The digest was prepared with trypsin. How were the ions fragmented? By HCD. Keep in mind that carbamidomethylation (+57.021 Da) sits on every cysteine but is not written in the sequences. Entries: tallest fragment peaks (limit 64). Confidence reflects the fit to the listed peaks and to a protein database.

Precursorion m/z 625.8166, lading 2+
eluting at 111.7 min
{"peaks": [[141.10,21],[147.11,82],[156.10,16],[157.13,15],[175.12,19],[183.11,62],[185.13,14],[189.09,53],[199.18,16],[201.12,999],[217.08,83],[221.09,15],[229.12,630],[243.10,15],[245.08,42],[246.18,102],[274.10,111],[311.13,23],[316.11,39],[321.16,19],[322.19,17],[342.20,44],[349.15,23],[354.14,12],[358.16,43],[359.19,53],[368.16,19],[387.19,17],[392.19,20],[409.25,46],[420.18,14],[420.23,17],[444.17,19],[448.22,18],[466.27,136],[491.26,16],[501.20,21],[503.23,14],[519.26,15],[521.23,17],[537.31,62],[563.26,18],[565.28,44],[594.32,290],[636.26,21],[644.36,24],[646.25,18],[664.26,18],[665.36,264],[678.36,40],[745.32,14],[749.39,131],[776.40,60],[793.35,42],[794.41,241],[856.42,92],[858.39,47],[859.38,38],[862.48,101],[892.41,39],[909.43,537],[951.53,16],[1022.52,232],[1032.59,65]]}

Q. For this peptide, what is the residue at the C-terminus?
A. That is lysine (K).

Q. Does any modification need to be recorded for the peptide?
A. No, nothing to report.

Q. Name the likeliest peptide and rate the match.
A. DLLDEAGAGYVK
Match confidence: almost certain
Could also be: none

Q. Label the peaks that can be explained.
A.
  147.11 y1
  201.12 a2
  217.08 int DE-CO
  221.09 int GY
  229.12 b2
  245.08 int DE
  246.18 y2
  316.11 int DEA
  342.20 b3
  349.15 int GAGY
  358.16 int LDE
  409.25 y3
  466.27 y4
  537.31 y5
  594.32 y6
  665.36 y7
  776.40 y8-H2O
  794.41 y8
  909.43 y9
  1022.52 y10